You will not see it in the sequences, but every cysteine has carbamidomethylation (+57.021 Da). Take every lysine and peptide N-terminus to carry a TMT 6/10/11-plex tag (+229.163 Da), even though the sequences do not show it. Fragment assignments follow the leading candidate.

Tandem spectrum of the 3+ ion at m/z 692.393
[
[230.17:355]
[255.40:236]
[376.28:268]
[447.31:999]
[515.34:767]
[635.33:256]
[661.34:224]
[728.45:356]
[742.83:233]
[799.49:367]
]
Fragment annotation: 376.28: y1 | 447.31: y2 | 515.34: b3 | 728.45: b5 | 799.49: b6 | 230.17: intact tag
Potential peptides: {"TLAVNAAQDSTDLVAK": 0.90}
PTMs: only the fixed ones | Elemental formula: C84[13C]8H157N21[15N]2O30 | Explained intensity: 77% | Source protein: T-complex protein 1 subunit alpha (tcp1, Q9W792) | Protein positions: 452-467 | Taxon: Danio rerio

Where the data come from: Source organism: Danio rerio. The sample: material: testis; time: 21 days exposure. The proteins were cleaved with trypsin. Instrument | Q Exactive.